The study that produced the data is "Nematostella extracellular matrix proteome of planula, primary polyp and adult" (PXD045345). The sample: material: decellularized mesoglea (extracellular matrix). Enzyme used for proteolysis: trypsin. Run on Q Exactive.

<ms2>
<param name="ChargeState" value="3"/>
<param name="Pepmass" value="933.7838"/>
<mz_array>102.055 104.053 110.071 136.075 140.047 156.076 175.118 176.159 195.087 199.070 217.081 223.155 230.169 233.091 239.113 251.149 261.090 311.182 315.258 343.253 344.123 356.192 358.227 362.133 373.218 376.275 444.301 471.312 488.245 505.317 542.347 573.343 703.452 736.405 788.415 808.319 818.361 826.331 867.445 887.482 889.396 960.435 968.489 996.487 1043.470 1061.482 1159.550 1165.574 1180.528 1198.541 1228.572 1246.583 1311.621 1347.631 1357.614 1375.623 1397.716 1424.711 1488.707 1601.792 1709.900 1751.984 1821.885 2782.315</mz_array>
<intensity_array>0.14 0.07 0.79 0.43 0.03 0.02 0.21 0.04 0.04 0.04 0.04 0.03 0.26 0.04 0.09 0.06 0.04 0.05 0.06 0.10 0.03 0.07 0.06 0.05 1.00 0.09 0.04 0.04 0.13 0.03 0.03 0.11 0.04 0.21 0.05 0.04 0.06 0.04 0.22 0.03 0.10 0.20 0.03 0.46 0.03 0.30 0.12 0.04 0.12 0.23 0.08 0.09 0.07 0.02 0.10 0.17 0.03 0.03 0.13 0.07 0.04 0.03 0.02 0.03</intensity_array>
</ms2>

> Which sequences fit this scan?
1) (+229.16)-ITEYMEYSELLHTAASQDDPTR | 0.99

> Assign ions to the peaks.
{"373.218": "y3", "110.071": "immonium H", "996.487": "b6", "136.075": "immonium Y", "1061.482": "y10", "230.169": "whole tag", "1198.541": "y11", "867.445": "b5", "736.405": "b4", "175.118": "y1", "960.435": "y9", "1375.623": "b9", "102.055": "immonium E", "488.245": "y4", "1488.707": "b10", "1180.528": "y11-H2O", "1159.550": "b7", "573.343": "b3", "889.396": "y8", "1357.614": "b9-H2O", "343.253": "b1", "1246.583": "b8", "239.113": "int HT", "1228.572": "b8-H2O", "104.053": "immonium M", "356.192": "y3-NH3", "1311.621": "y12", "1601.792": "b11", "818.361": "y7", "315.258": "a1", "251.149": "int LH", "217.081": "int SE", "444.301": "b2", "261.090": "int ME", "199.070": "int SE-H2O", "223.155": "int LH-CO", "968.489": "a6", "1043.470": "y10-H2O", "1424.711": "y13", "1821.885": "b13-H2O", "1347.631": "a9"}

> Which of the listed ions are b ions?
b1, b2, b3, b4, b5, b6, b7, b8, b9, b10 and b11.

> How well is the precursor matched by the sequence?
The expected m/z is 933.7830, making the error +0.9 ppm.